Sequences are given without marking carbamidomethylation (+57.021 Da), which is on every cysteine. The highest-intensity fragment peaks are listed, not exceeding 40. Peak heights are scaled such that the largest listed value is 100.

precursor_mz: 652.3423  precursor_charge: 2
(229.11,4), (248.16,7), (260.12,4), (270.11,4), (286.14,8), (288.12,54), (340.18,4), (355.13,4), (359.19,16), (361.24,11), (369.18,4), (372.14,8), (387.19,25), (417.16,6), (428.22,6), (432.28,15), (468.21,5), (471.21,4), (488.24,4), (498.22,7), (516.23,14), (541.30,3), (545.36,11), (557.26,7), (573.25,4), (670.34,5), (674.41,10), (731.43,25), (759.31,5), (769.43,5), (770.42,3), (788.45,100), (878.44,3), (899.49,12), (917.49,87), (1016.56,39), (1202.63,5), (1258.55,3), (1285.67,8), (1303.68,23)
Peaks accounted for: 248.16 y2; 260.12 a3; 270.11 b3-H2O; 286.14 int GEV; 288.12 b3; 359.19 a4; 361.24 y3; 369.18 b4-H2O; 387.19 b4; 432.28 y4; 488.24 a5; 498.22 b5-H2O; 516.23 b5; 545.36 y5; 573.25 b6; 674.41 y6; 731.43 y7; 759.31 b8; 788.45 y8; 899.49 y9-H2O; 917.49 y9; 1016.56 y10; 1202.63 y12; 1303.68 precursor
Rank 1: TGEVEGGEIALTK
Reliability: 99%
Could also be: none in contention
Modifications: none; Elemental formula: C55H94N14O22; Calculated monoisotopic mass: 1302.6667 Da; Matched intensity: 86%; Protein: TonB-dependent receptor SucA (CCNA_01194, A0A0H3C7C3); Residues the ladder does not order: G2-E3, T12-K13

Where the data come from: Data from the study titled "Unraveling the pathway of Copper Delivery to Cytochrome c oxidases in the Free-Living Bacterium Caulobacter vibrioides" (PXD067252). Derived from Caulobacter vibrioides NA1000. Sample conditions: strain: NA1000; material: whole cells. Enzyme used for proteolysis: trypsin. The experiment used timsTOF Pro as its mass spectrometer.